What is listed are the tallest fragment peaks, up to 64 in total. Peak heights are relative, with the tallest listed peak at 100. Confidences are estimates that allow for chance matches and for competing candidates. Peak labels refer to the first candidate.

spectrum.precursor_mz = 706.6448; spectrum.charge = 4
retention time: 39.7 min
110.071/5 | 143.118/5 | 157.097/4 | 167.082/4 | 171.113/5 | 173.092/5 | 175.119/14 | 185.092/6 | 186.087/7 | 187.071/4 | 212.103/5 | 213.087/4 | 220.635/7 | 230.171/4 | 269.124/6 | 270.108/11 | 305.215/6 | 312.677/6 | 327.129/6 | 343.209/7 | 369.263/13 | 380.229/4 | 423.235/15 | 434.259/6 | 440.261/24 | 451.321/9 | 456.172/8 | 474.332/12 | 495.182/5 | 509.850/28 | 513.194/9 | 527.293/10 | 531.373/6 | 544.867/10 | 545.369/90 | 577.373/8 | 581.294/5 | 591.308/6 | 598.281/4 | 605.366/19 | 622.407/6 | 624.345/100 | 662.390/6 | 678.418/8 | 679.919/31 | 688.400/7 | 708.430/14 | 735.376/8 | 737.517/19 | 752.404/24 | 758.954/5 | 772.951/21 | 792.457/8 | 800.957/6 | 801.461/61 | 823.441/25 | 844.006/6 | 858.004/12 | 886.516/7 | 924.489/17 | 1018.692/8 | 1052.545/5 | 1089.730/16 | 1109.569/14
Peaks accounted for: 143.118 is internal GL-CO; 157.097 is internal PS-CO; 167.082 is internal PS-H2O; 171.113 is internal GL; 173.092 is internal TA; 175.119 is y1; 185.092 is internal PS; 186.087 is internal GQ; 187.071 is internal GE; 220.635 is y4²⁺; 270.108 is internal PGD; 305.215 is cleaved tag; 312.677 is y6²⁺; 327.129 is internal PGDG; 343.209 is y3; 369.263 is b1²⁺; 423.235 is y4-NH3; 440.261 is y4; 456.172 is internal PGDGE; 474.332 is b3²⁺; 509.850 is b4²⁺; 513.194 is internal PGDGEG; 527.293 is y5; 545.369 is b5²⁺; 622.407 is b7²⁺; 624.345 is y6; 679.919 is b8²⁺; 708.430 is b9²⁺; 735.376 is y7-NH3; 737.517 is b1; 752.404 is y7; 772.951 is b10²⁺; 792.457 is b11-H2O²⁺; 801.461 is b11²⁺; 823.441 is y8; 858.004 is b12²⁺; 886.516 is b13²⁺; 924.489 is y9; 1018.692 is b4; 1052.545 is y10; 1089.730 is b5; 1109.569 is y11
Likeliest peptide: (tmtpro)-K(tmtpro)PLAAPGDGEGLGQTAQPSPPAR [99%]
PTMs: a TMTpro tag on the N-terminus and a TMTpro tag on K1; Formula: C111[13C]14H205N31[15N]4O38; Precursor error: -1.2 ppm; Cleavages seen: 19 of 22; Source protein: Centrosomal protein of 170 kDa protein B (CEP170B, Q9Y4F5); Location: 811-833; Species: Homo sapiens; Residues the ladder does not order: P2-L3, P6-G7, P21-A22

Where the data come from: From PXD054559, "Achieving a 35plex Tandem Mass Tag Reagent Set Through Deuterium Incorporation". The specimen is from Homo sapiens. enzyme=trypsin. The peptide ions were fragmented by HCD.